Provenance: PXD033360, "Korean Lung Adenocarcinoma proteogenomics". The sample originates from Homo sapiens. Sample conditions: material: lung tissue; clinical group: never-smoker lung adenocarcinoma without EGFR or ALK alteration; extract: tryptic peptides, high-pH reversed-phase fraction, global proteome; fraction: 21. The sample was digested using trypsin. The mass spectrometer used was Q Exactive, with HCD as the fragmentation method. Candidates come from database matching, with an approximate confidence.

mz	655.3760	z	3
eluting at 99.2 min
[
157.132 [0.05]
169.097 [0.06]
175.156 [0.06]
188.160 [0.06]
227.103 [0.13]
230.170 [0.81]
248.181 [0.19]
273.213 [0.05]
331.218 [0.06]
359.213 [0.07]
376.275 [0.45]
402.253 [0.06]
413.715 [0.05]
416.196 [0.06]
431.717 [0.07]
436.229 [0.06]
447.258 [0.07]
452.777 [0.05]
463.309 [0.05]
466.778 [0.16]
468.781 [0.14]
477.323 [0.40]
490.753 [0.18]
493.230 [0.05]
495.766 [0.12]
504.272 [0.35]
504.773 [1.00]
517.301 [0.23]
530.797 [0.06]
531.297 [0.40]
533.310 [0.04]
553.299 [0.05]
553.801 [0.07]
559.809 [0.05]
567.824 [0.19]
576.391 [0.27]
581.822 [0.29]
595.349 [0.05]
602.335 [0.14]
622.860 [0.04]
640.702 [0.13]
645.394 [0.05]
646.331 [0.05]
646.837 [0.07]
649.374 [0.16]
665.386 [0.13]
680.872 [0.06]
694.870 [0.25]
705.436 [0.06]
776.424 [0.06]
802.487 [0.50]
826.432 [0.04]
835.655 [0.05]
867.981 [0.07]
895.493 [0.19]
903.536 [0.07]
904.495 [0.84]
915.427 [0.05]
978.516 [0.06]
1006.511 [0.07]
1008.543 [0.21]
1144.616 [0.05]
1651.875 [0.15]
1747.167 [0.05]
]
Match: [TMT6plex]-ESK[TMT6plex]EETPEVTK[TMT6plex]
Confidence: confident
Formula: C77[13C]12H149N16[15N]3O29 | Theoretical neutral mass: 1963.1082 Da | Error: -1.0 ppm | Bond coverage: 9 of 10 | Protein match: Microtubule-associated protein 1B (MAP1B, P46821) | Protein positions: 560-570 | Organism: Homo sapiens | Order taken from the database: S2-K3
Peak labels: 230.170 (intact tag); 331.218 (a1); 359.213 (b1); 376.275 (y1); 402.253 (b3^2); 466.778 (b4^2); 477.323 (y2); 531.297 (b5^2); 576.391 (y3); 581.822 (b6^2); 649.374 (p-18^3); 694.870 (b8^2); 705.436 (y4); 802.487 (y5); 903.536 (y6); 1144.616 (b6-18)